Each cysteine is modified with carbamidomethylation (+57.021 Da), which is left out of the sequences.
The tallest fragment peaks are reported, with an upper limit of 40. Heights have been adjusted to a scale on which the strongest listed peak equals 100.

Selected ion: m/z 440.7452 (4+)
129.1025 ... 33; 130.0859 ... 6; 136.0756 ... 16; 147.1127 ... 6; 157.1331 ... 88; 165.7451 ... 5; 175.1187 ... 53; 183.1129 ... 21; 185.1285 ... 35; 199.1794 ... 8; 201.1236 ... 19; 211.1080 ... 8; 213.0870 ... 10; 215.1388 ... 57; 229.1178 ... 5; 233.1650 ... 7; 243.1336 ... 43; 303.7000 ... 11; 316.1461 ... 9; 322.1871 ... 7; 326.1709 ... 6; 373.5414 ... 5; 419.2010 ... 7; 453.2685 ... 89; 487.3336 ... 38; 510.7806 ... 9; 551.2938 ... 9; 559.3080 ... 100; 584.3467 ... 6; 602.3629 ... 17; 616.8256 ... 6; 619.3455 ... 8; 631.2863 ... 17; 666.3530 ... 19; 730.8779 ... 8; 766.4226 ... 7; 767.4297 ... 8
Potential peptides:
1. LDSIFRELNLMGVPR, probability 90%
Modifications: none
Monoisotopic mass: 1758.9451 Da
Explained intensity: 27%
Backbone bonds with an ion: 5 of 14
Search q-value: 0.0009
Taxon: Streptococcus mutans
Residues the ladder does not order: L1-D2, F5-L10, M11-P14
Peak annotations: 175.1187 [y1], 201.1236 [a2], 211.1080 [b2-H2O], 229.1178 [b2], 316.1461 [b3], 559.3080 [y5], 666.3530 [y11^2], 766.4226 [y13^2]

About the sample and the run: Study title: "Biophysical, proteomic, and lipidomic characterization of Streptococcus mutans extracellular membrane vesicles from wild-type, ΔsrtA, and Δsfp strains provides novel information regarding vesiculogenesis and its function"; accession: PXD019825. The sample comes from Streptococcus mutans serotype C. The sample: material: cytoplasmic membrane; medium: Terleckyj defined medium; genotype: srtA deletion. Digested with trypsin. Instrument of acquisition: Q Exactive HF.